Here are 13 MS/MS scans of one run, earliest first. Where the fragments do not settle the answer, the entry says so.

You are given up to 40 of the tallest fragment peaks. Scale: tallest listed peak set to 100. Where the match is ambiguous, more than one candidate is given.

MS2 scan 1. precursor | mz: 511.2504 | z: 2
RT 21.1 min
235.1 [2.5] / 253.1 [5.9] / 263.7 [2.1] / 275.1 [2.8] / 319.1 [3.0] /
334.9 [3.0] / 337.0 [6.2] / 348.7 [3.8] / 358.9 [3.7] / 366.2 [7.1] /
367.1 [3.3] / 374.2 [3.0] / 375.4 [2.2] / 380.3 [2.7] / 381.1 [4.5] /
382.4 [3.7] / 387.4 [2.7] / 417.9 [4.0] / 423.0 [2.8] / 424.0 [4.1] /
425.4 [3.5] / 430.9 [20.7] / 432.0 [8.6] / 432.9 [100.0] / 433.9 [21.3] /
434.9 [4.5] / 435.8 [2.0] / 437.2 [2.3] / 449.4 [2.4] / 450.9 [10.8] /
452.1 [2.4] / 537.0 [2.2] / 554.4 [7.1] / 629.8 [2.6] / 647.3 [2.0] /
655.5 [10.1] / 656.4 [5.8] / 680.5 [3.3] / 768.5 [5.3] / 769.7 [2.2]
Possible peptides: no reliable match

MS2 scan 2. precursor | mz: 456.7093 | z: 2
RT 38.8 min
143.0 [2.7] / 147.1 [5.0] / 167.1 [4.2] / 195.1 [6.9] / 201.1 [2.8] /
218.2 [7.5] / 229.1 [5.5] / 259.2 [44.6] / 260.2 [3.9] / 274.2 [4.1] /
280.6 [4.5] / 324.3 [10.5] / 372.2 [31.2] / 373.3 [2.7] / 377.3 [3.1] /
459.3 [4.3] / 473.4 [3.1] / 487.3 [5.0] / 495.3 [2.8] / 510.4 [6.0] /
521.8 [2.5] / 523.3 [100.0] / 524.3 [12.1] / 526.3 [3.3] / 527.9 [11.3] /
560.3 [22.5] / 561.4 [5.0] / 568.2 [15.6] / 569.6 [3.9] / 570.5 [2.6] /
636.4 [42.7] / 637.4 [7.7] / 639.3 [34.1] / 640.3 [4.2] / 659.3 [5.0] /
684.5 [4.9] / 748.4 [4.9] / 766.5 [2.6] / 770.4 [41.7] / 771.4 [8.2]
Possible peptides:
* AAMAEYEK | medium
* EM[Oxidation]ISSMAK | very low
More than one sequence is compatible with the scan.
What each peak is (top candidate): 147.1: y1 | 568.2: y4 | 639.3: y5 | 770.4: y6 | 143.0: b2 | 274.2: b3 | 766.5: b7 | 259.2: y2-NH3 | 748.4: b7-H2O | 640.3: y5 isotope | 771.4: y6 isotope

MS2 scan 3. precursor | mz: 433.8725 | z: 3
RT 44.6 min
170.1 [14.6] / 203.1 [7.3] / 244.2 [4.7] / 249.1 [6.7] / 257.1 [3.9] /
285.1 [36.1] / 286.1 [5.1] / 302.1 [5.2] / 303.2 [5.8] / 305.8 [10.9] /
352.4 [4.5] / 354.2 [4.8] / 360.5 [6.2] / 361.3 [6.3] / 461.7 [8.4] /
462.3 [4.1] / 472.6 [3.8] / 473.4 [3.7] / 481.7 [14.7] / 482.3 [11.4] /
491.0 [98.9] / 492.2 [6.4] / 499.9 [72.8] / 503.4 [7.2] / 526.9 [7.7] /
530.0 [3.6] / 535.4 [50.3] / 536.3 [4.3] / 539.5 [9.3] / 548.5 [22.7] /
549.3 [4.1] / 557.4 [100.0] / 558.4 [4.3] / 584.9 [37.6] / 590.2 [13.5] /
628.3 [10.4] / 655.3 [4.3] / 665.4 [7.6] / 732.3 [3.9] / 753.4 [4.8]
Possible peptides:
* WDELQHSTQR | fairly high
Elemental formula: C55H82N18O19 | Precursor mass error: -3.6 ppm
What each peak is: 303.2: y2 | 628.3: y5 | 499.9: y8++ | 557.4: y9++ | 302.1: b2 | 285.1: y2-H2O | 305.8: y5-H2O++ | 548.5: y9-H2O++

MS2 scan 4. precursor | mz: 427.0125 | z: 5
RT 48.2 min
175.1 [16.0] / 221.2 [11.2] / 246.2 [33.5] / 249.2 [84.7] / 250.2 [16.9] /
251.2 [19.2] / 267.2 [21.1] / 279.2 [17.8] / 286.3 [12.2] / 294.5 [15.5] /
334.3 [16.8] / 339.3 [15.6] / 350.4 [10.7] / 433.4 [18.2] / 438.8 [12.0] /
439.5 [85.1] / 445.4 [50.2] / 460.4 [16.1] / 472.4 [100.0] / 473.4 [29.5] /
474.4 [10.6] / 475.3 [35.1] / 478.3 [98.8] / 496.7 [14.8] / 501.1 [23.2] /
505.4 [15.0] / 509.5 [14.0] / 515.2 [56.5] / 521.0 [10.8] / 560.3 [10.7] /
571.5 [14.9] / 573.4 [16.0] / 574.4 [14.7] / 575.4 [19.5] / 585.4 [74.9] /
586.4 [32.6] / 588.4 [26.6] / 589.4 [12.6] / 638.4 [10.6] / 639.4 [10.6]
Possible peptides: no reliable match

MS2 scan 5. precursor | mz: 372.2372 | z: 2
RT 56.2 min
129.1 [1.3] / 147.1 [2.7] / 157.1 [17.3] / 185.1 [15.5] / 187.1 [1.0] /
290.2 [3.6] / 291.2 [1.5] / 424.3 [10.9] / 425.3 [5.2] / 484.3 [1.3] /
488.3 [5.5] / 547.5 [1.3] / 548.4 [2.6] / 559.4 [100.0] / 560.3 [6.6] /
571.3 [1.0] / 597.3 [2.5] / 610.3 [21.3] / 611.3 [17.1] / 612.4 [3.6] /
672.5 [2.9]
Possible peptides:
* ALAEVIK | very low
* ALAEVLK | very low
* AIALDIK | very low
What each peak is (top candidate): 147.1: y1 | 488.3: y4 | 559.4: y5 | 672.5: y6 | 185.1: b2 | 484.3: b5 | 597.3: b6 | 129.1: y1-H2O | 157.1: a2 | 560.3: y5 isotope

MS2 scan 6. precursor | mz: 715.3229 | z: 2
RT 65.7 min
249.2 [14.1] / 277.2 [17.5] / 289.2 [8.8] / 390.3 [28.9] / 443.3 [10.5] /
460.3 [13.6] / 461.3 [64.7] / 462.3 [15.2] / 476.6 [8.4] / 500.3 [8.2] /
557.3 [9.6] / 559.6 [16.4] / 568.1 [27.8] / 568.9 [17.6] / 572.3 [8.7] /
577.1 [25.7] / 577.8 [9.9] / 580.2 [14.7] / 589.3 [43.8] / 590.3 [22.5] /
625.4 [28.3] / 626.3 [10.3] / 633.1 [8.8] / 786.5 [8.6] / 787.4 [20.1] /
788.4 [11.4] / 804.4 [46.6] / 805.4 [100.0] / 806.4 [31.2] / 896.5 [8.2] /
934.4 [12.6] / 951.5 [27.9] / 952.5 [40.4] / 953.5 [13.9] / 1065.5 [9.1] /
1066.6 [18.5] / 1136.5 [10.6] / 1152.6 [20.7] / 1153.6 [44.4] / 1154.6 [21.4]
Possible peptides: not identified

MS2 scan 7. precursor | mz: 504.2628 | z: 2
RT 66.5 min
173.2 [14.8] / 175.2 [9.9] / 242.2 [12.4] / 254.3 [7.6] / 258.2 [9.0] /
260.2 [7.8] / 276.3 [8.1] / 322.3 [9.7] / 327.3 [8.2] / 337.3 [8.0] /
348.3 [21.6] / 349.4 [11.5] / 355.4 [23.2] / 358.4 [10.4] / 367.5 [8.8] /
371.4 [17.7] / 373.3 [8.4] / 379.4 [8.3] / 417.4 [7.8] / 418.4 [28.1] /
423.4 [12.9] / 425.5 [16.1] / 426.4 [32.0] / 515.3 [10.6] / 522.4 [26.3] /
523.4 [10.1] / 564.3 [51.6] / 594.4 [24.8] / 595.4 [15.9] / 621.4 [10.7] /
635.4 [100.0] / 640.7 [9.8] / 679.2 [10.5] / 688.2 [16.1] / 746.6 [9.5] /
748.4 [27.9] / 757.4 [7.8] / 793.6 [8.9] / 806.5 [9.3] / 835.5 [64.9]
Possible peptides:
* TASLAELM[Oxidation]R | fairly high
Elemental formula: C41H74N12O15S | Precursor mass error: -0.7 ppm
What each peak is: 175.2: y1 | 322.3: y2 | 564.3: y4 | 635.4: y5 | 748.4: y6 | 835.5: y7 | 418.4: y7++ | 173.2: b2 | 260.2: b3 | 373.3: b4 | 417.4: y3-H2O | 242.2: b3-H2O | 355.4: b4-H2O

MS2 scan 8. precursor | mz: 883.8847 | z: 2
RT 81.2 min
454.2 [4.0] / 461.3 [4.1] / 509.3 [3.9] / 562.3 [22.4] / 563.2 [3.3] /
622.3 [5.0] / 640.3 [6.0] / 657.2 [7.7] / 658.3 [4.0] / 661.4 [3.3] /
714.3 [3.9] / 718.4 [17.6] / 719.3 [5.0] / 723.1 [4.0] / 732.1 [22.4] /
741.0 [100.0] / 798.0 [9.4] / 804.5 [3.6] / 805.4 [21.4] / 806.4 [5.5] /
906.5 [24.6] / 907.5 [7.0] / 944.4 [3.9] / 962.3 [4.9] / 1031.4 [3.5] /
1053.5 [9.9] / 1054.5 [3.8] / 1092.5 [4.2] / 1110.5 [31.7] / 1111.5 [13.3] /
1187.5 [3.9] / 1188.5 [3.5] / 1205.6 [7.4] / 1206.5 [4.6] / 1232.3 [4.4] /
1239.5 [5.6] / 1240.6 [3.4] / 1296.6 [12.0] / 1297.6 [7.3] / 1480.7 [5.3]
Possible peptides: unidentified

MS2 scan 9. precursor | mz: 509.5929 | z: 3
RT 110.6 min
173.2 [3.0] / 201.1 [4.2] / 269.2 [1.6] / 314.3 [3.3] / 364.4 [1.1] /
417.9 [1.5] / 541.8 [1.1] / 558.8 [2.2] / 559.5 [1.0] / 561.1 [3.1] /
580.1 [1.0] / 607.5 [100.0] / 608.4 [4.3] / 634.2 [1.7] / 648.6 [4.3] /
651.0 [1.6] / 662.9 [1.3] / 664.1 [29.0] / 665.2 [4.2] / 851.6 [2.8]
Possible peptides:
* VTINNETGEEHKR | medium
What each peak is: 607.5: y10++ | 664.1: y11++ | 201.1: b2 | 314.3: b3 | 173.2: a2

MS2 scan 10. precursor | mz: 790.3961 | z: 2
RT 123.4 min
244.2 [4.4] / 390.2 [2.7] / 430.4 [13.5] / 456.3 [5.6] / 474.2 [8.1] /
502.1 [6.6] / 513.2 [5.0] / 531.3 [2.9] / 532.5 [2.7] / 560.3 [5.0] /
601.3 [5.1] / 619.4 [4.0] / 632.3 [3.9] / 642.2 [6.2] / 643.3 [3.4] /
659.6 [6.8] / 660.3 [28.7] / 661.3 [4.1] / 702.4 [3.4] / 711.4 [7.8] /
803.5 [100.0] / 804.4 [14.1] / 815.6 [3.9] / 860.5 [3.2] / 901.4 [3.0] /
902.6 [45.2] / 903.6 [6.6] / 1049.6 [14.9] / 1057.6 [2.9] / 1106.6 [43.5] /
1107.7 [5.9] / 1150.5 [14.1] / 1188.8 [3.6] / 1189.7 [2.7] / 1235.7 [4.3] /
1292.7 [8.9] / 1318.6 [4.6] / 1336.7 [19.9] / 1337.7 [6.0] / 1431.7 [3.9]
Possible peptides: no confident match

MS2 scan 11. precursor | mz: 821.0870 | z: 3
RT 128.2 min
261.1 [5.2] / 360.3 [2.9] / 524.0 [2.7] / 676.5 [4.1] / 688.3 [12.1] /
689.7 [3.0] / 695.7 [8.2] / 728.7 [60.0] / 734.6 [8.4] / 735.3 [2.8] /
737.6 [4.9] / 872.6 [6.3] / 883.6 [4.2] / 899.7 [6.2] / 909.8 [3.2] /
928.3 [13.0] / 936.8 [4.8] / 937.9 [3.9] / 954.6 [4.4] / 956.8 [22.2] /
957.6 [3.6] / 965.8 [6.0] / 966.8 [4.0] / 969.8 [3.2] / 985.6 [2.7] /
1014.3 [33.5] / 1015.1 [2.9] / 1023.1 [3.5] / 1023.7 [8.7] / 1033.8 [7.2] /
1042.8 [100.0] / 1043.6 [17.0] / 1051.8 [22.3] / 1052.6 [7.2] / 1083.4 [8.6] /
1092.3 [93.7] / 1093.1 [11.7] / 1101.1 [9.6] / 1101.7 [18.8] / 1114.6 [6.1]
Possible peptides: unassigned

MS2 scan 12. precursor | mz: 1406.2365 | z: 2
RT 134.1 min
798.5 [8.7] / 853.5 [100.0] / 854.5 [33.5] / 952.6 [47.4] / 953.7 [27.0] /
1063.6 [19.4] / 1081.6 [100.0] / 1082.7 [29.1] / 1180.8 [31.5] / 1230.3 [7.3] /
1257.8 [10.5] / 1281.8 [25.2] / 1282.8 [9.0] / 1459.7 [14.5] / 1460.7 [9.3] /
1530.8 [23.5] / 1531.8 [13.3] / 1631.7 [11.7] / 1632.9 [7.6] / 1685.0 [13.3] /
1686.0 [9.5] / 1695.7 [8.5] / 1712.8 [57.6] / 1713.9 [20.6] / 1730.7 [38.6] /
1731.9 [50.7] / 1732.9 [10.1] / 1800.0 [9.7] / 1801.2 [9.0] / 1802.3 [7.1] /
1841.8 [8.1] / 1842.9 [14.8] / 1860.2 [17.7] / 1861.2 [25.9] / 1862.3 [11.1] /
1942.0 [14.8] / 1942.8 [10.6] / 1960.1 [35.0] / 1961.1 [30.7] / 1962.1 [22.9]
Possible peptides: not identified

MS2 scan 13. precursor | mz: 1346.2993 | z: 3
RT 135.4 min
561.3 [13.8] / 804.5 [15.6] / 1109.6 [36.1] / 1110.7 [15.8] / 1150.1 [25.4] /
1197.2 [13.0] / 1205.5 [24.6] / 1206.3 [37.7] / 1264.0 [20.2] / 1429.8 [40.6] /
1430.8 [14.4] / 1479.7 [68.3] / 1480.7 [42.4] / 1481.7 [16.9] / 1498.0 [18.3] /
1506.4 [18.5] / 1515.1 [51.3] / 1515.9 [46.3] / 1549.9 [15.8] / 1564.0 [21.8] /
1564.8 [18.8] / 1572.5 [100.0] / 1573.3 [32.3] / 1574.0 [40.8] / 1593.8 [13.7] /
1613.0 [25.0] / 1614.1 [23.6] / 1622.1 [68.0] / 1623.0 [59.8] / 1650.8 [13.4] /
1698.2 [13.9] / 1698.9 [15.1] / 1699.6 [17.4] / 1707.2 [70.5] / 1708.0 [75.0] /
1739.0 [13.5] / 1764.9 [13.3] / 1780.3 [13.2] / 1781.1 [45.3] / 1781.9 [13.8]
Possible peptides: not identified

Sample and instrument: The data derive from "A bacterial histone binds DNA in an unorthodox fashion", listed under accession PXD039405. Digested with trypsin. Precursor fragmentation: CID. Fragments were measured at unit resolution, so match them within 0.5 m/z.